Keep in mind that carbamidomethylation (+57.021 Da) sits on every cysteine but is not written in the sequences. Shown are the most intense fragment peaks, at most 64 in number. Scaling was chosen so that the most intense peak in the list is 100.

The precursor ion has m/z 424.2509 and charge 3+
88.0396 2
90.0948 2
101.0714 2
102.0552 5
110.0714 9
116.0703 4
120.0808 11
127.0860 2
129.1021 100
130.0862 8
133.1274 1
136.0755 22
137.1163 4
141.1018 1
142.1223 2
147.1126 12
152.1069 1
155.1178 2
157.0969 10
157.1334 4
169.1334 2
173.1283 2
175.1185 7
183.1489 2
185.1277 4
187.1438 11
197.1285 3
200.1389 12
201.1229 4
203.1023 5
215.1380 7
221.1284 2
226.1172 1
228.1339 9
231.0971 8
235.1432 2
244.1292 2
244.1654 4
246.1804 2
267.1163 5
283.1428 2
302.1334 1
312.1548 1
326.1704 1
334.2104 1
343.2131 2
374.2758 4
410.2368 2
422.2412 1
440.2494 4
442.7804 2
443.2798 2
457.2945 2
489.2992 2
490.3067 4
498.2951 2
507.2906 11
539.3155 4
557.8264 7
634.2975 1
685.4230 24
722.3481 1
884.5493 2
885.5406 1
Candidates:
#1 (+43.01)-LTEAKPVDKVK	99%
PTMs: carbamylation on the N-terminus
Chemical formula: C56H99N15O18
Monoisotopic mass: 1269.7293 Da
Precursor mass error: +1.3 ppm
Matched intensity: 60%
Bond coverage: 7 of 10
Source protein: Large ribosomal subunit protein bL12m (MRPL12, P52815)
Precursor neutral mass: 1269.731 Da
Marked peaks:
m/z 88.04: Imm-D
m/z 102.06: Imm-E
m/z 129.10: a1+
m/z 130.09: y1-NH3+
m/z 147.11: y1+
m/z 157.10: b1+
m/z 169.13: int(PV-CO)
m/z 197.13: int(PV)
m/z 200.14: int(AK)
m/z 203.10: int(TE-CO)
m/z 231.10: int(TE)
m/z 244.13: int(DK)
m/z 246.18: y2+
m/z 302.13: int(TEA)
m/z 312.15: int(PVD)
m/z 334.21: y6-H2O++
m/z 343.21: y6++
m/z 374.28: y3+
m/z 440.25: int(KPVD)
m/z 442.78: y8++
m/z 443.28: y8++ M+1
m/z 489.30: y4+
m/z 498.30: y9-H2O++
m/z 539.32: int(PVDKV)
m/z 557.83: y10++
m/z 685.42: y6+
m/z 884.55: y8+

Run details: Species sampled: Homo sapiens. Sample details: material: cultured cells; fraction: HILIC fraction 11. The proteins underwent trypsin digestion. Precursors were fragmented using HCD.